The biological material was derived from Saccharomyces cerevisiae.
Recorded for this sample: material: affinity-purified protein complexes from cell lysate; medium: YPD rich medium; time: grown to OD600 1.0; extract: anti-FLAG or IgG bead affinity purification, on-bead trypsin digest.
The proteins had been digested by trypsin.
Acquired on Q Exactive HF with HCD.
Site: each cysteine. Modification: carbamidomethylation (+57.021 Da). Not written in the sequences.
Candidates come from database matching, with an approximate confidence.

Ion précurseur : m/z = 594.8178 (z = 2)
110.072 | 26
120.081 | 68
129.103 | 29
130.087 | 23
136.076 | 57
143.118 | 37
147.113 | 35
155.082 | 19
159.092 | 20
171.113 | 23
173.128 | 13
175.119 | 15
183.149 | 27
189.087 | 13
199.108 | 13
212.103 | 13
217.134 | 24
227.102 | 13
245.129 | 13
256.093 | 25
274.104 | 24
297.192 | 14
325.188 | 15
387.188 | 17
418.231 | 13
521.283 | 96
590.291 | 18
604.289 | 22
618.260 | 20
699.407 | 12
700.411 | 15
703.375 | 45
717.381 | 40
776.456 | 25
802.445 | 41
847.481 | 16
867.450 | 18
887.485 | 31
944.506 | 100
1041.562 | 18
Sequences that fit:
  FPGGLLEDNVK [secure]
Precursor error: +2.0 ppm
Intensity explained: 55%
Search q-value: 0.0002
Protein match: Multifunctional protein URA2 (URA2, P07259)
Species: Saccharomyces cerevisiae
Peptide ends: one end was not made by the enzyme
Matched peaks:
147.11,y(1)
604.29,y(5)
717.38,y(6)
887.49,y(8)
944.51,y(9)
1041.56,y(10)
521.28,y(10) 2+
245.13,b(2)
129.10,y(1)-H2O
130.09,y(1)-NH3
217.13,a(2)
143.12,internal GL-CO
155.08,internal PG
171.11,internal GL
212.10,internal PGG
325.19,internal PGGL
120.08,immonium F